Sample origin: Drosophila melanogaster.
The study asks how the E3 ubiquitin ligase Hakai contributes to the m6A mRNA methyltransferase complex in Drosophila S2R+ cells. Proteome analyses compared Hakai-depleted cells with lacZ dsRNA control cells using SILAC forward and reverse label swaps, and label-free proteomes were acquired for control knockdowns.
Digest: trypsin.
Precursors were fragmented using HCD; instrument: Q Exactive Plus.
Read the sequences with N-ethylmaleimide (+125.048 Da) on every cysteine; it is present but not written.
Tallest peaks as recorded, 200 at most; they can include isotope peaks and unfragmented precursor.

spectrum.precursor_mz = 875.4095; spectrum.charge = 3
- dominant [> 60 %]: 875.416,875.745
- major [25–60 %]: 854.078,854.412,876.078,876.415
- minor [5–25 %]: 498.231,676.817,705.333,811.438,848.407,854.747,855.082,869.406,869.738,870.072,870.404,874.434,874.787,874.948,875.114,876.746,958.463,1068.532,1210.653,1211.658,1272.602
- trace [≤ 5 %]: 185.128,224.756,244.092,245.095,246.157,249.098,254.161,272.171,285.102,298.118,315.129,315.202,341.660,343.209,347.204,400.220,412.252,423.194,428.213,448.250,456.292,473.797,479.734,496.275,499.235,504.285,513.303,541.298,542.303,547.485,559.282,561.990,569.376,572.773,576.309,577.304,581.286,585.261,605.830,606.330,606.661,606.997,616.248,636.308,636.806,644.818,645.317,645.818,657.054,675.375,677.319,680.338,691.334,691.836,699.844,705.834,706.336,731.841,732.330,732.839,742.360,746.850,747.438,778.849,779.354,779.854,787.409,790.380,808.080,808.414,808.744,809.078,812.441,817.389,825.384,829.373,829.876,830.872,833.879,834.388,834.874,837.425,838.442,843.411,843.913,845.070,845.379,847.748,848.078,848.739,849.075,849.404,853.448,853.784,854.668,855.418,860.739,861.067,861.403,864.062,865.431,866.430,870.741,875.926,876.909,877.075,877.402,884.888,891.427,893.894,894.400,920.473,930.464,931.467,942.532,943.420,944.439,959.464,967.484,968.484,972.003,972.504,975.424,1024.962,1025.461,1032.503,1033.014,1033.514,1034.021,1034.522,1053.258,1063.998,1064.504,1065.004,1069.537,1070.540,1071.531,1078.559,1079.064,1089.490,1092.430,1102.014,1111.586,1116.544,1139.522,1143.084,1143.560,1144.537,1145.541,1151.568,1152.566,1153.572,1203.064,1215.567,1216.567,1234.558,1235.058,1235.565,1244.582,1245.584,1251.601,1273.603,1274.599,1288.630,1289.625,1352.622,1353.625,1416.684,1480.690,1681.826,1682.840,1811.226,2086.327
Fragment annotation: 246.157 = y2+, 254.161 = b2+, 341.660 = b6++, 347.204 = y3+, 423.194 = b7++, 448.250 = y4+, 479.734 = b8++, 498.231 = b4+, 499.235 = b4+ M+1, 559.282 = y5-NH3+, 572.773 = b9++, 576.309 = y5+, 585.261 = b5+, 636.806 = b10++, 644.818 = y11-CH4SO++, 645.317 = y11-CH4SO++ M+1, 645.818 = y11-CH4SO++ M+2, 675.375 = y6+, 676.817 = y11++, 677.319 = y11++ M+1, 705.333 = b11++, 705.834 = b11++ M+1, 706.336 = b11++ M+2, 731.841 = y12-H2O++, 732.330 = y12-NH3++, 778.849 = b12++, 779.354 = b12++ M+1, 779.854 = b12++ M+2, 817.389 = a7+, 829.373 = b13++, 829.876 = b13++ M+1, 833.879 = y13++, 838.442 = y7+, 845.379 = b7+, 854.078 = parent-CH4SO+++, 854.412 = parent-CH4SO+++ M+1, 854.747 = parent-CH4SO+++ M+2, 855.082 = parent-CH4SO+++ M+3, 869.406 = parent-H2O+++, 869.738 = parent-H2O+++ M+1, 870.072 = parent-H2O+++ M+2, 870.404 = parent-H2O+++ M+3, 875.416 = parent+++, 875.745 = parent+++ M+1, 876.078 = parent+++ M+2, 876.415 = parent+++ M+3, 884.888 = b14-H2O++, 893.894 = b14++, 894.400 = b14++ M+1, 930.464 = a8+, 931.467 = a8+ M+1, 958.463 = b8+, 959.464 = b8+ M+1, 967.484 = y8+, 968.484 = y8+ M+1, 975.424 = b15++, 1024.962 = b16++, 1025.461 = b16++ M+1, 1063.998 = y17++, 1064.504 = y17++ M+1, 1065.004 = y17++ M+2, 1068.532 = y9+, 1069.537 = y9+ M+1, 1070.540 = y9+ M+2, 1116.544 = a9+, 1139.522 = b18++, 1144.537 = b9+, 1145.541 = b9+ M+1, 1151.568 = y10-CH4SO+, 1152.566 = y10-CH4SO+ M+1, 1153.572 = y10-CH4SO+ M+2, 1215.567 = y10+, 1216.567 = y10+ M+1, 1234.558 = y20++, 1235.058 = y20++ M+1, 1235.565 = y20++ M+2, 1272.602 = b10+, 1273.603 = b10+ M+1, 1274.599 = b10+ M+2, 1288.630 = y11-CH4SO+, 1289.625 = y11-CH4SO+ M+1, 1352.622 = y11+, 1353.625 = y11+ M+1, 1416.684 = y12-CH4SO+, 1480.690 = y12+
Putative peptide: RPEDSPYLWQHM[Oxidation]TEYVQTTAR - 99%
Modifications: oxidation on M12; Mass error: -2.2 ppm; Intensity explained: 73%; Backbone bonds with an ion: 18 of 20; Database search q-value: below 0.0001; Measured neutral mass: 2623.207 Da; Order taken from the database: E3-D4, A20-R21